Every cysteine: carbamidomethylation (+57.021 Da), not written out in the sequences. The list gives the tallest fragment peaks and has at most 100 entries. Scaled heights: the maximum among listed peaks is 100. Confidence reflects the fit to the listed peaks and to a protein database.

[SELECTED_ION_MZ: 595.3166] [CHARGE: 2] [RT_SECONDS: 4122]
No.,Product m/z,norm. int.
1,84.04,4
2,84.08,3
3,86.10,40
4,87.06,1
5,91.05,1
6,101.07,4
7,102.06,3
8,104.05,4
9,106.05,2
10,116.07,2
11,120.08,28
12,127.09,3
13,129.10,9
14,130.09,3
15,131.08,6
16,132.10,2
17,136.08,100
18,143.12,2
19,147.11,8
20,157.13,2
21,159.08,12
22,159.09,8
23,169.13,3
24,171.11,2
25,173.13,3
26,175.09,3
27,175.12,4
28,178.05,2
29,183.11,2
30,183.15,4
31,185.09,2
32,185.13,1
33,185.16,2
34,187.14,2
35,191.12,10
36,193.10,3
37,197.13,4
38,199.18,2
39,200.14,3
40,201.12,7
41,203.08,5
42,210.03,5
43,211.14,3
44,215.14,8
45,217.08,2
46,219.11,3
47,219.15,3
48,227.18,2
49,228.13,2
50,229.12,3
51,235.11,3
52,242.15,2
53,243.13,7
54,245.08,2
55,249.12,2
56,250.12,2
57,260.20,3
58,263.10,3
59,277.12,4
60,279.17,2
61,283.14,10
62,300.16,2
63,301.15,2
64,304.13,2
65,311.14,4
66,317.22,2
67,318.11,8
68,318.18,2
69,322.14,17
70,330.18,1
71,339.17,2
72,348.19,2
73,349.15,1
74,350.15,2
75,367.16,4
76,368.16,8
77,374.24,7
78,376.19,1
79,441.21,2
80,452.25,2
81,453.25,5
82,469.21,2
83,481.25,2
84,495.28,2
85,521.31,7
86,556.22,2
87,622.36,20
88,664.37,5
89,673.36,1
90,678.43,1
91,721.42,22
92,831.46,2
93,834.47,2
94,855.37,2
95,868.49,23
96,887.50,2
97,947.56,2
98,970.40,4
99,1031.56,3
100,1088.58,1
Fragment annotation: y1+ 147.11, y2+ 260.20, y3+ 317.22, y4+ 374.24, y5+ 521.31, y6+ 622.36, y7+ 721.42, y8+ 868.49, y9+ 1031.56, y10+ 1088.58, b2+ 159.08, b3+ 322.14, b4+ 469.21, y1-H2O+ 129.10, y1-NH3+ 130.09, b3-H2O+ 304.13, a2+ 131.08, a4+ 441.21, internal GL-CO 143.12, internal GL 171.11, internal VT-CO 173.13, internal VT-H2O 183.11, internal VT 201.12, internal GGL 228.13, internal TF 249.12, internal YF-CO 283.14, internal YF 311.14, internal FVT-H2O 330.18, internal FVT 348.19, imm(K-NH3) 84.08, imm(L/I) 86.10, imm(F) 120.08, imm(Y) 136.08
Candidate: TGYFVTFGGLK
Confidence in the match: near certain
PTMs: none; Molecular formula: C58H84N12O15; Error: +0.6 ppm; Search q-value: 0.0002; Protein's organism: Porites lobata; Observed mass: 1188.619 Da; Order not shown by the fragments: none

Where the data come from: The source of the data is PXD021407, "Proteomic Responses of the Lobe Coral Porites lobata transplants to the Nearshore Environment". The sample material stems from Porites lobata. Recorded for this sample: material: coral fragment; extract: host S9 post-mitochondrial protein fraction, tryptic digest. Digest: trypsin. Instrument: Q Exactive, HCD.